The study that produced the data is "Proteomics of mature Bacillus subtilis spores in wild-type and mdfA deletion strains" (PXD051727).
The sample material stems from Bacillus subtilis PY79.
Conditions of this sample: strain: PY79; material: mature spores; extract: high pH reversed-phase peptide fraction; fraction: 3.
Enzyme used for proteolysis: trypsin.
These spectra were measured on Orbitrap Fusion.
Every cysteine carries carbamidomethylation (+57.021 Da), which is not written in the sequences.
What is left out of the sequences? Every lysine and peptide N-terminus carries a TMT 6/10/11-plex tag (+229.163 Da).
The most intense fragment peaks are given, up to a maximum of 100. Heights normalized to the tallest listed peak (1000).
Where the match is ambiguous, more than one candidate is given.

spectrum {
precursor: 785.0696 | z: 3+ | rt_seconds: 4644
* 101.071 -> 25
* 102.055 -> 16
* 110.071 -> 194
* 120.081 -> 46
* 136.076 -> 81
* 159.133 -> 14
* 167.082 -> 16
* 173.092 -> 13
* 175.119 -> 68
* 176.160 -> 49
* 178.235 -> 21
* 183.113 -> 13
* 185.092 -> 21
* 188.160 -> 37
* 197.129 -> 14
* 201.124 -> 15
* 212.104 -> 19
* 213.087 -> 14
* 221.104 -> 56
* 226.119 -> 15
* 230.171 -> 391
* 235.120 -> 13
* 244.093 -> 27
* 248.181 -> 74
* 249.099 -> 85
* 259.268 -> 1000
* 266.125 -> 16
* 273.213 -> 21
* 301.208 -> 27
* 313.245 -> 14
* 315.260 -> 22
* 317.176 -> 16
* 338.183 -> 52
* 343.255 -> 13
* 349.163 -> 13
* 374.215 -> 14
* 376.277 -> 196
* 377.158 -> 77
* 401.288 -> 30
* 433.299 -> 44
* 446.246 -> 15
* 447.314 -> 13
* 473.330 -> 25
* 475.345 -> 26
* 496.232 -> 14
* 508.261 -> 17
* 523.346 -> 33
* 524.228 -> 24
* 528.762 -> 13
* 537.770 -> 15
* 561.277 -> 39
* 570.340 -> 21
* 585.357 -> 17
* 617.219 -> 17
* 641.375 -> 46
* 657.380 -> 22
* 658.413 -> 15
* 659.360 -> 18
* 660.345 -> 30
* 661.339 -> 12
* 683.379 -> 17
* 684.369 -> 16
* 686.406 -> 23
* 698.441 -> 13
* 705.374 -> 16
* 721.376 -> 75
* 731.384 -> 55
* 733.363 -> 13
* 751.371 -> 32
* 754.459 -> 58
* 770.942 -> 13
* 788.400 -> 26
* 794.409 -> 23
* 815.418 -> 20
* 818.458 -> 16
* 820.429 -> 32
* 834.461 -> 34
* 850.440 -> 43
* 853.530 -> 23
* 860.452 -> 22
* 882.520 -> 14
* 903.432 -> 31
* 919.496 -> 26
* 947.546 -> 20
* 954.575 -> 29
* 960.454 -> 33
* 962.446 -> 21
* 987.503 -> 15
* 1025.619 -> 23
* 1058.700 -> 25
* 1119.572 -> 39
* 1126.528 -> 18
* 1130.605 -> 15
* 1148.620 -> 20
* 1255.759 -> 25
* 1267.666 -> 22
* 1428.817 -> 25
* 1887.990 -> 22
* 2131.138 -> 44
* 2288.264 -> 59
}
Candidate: TN[Deamidated]DVAGDGTTTATVLAQAM[Oxidation]IR with an M+1 precursor, 45%; else something unlisted, 55%
Peak labels: 101.071 [imm. Q], 175.119 [y1], 230.171 [intact tag], 446.246 [b2], 561.277 [b3], 570.340 [y5-CH4SO], 641.375 [y6-CH4SO], 660.345 [b4], 705.374 [y6], 731.384 [b5], 754.459 [y7-CH4SO], 788.400 [b6], 818.458 [y7], 853.530 [y8-CH4SO], 903.432 [b7], 954.575 [y9-CH4SO], 960.454 [b8], 1025.619 [y10-CH4SO]